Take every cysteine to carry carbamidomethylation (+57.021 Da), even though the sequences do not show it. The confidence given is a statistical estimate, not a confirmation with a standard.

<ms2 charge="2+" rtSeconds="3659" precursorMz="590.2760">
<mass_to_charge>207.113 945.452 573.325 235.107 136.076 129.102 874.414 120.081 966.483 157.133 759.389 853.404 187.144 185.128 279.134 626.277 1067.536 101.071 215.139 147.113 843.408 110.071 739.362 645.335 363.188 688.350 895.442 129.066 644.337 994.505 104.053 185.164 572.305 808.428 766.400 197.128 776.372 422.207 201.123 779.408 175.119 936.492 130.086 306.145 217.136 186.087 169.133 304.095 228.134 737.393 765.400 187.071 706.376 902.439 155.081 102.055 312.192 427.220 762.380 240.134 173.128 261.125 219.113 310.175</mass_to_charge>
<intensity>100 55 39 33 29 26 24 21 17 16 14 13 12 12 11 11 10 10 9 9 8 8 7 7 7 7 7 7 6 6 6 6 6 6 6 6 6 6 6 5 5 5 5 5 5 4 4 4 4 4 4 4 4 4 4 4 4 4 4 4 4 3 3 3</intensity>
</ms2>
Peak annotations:
* 120.081 = F immonium
* 129.102 = y1-H2O
* 130.086 = y1-NH3
* 147.113 = y1
* 187.071 = internal AD
* 207.113 = a2
* 219.113 = internal FA
* 235.107 = b2
* 306.145 = b3
* 312.192 = internal PLT
* 363.188 = y3
* 427.220 = internal DPLT
* 573.325 = y5
* 688.350 = y6
* 759.389 = y7
* 874.414 = y8
* 945.452 = y9
Match: SFADADPLTDK (high)
PTMs: none | Formula: C51H78N12O20 | Precursor mass error: -6.8 ppm | Matched intensity: 52% | Backbone bonds with an ion: 7 of 10 | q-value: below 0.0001 | Measured neutral mass: 1178.537 Da | Residues whose order the peaks leave open: S1-F2, P7-L8, T9-D10
Probably mixed in: ITLNISNDYK/2 at m/z 590.81, with b2 215.139, y2 310.175, y5 626.277, y6 739.362, y7 853.404, y8 966.483, y9 1067.536

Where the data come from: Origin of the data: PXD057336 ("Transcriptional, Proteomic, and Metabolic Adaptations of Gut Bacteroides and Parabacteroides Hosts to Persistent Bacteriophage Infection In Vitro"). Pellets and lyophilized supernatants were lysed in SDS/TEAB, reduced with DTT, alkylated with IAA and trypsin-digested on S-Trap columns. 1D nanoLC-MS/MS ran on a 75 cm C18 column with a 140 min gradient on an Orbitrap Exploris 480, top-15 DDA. Proteolysis: trypsin. Fragmentation by HCD; spectra measured on Orbitrap Exploris 480.